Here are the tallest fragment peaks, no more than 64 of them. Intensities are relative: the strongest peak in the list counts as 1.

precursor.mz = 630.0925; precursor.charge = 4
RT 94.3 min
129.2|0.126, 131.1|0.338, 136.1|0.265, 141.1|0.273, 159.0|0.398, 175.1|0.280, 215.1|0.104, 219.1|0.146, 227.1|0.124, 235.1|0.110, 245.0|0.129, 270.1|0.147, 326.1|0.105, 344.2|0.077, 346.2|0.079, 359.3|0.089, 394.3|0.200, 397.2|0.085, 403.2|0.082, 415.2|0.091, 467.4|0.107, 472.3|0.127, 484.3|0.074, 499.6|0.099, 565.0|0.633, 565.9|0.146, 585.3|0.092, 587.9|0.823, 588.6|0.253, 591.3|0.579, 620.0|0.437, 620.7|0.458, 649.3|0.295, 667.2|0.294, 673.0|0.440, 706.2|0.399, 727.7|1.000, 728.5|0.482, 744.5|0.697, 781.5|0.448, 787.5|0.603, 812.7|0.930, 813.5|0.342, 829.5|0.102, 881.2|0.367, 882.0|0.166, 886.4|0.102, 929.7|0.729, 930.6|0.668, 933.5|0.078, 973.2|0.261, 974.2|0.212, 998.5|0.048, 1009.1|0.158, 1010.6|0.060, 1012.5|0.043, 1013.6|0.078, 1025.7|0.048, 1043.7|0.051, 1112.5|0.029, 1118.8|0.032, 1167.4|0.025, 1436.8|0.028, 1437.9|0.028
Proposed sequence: GTEDVASPHGIPLDLLDRVMIIR, probability 99%
Chemical formula: C110H185N31O34S
Precursor mass error: -0.5 ppm
Cleavages seen: 11 of 22
Measured neutral mass: 2516.341 Da
Residues the ladder does not order: G1-T2, E3-D4, G10-I11, P12-D14, L15-D17, R18-I22
Peaks accounted for: a2 at 131.1 | b2-H2O at 141.1 | b2 at 159.0 | y1 at 175.1 | b3-H2O or y2-H2O at 270.1 | y6++ at 394.3 | b4 at 403.2 | b5-H2O at 484.3 | y9++ at 565.0 | y15+++ at 587.9 | y16+++ at 620.0 | y17+++ at 649.3 | y18+++ at 673.0 | y12++ at 727.7 | y20+++ or b21+++ at 744.5 | y6 at 787.5 | y14++ at 812.7 | y15++ at 881.2 | y16++ at 929.7 | b10-H2O at 933.5 | y17++ at 973.2 | y8-NH3 at 998.5 | y18++ at 1009.1 | y12-NH3 at 1436.8 | y12-NH3 iso1 at 1437.9

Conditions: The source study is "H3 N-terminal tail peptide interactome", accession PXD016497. Organism of origin: Xenopus laevis. The sample: material: egg extract; extract: biotinylated H3.3 N-terminal tail peptide pull-down, streptavidin beads. Proteins were subjected to digestion with trypsin. MS/MS on Orbitrap Fusion, fragmentation by HCD. MS2 resolution: low (0.5 m/z tolerance).